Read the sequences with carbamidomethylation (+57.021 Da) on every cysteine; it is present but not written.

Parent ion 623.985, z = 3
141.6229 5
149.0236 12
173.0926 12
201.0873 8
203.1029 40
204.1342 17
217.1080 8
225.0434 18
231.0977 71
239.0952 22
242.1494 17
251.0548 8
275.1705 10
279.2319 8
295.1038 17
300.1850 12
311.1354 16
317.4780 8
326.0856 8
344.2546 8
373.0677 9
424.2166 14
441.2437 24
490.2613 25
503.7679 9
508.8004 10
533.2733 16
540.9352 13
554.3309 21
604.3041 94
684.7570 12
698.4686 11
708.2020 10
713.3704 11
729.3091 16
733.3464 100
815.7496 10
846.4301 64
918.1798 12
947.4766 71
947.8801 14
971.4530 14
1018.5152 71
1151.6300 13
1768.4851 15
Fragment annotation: 204.1342 = y2, 275.1705 = y3, 490.2613 = y5, 604.3041 = y6, 242.1494 = b2, 441.2437 = b4, 554.3309 = b5, 971.4530 = y9-NH3, 424.2166 = b4-NH3
Assignment: LQQALAEQQQQNNTAGK 90%
Molecular formula: C76H128N26O29 | Explained intensity: 23% | Bonds covered: 7 of 16 | Protein: Mediator of RNA polymerase II transcription subunit 31 (Med31, Q9CXU1) | Protein positions: 115-131 | Protein's organism: Mus musculus | Observed mass: 1868.933 Da | Order not shown by the fragments: L1-Q2, Q3-A4, A6-Q11, N13-T14, G16-K17

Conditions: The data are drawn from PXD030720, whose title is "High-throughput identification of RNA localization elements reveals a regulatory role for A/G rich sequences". organism=Mus musculus. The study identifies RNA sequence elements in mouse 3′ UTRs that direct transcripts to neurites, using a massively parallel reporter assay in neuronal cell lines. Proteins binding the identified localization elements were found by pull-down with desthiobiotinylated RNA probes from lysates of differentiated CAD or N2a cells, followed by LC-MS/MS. Desthiobiotinylated in vitro transcribed RNA probes on streptavidin beads incubated with differentiated CAD or N2a cell lysate; eluates TCA-precipitated, microwave-assisted trypsin digestion; nanoAcquity UPLC with Q Exactive, HCD; MaxQuant label-free. Experimental condition: material: RNA pull-down eluate from differentiated neuronal cell lysate; extract: desthiobiotinylated RNA affinity purification. The peptides result from digestion with trypsin. Instrument | Q Exactive HF. The software merged each recognised isotope cluster into one peak at charge 1.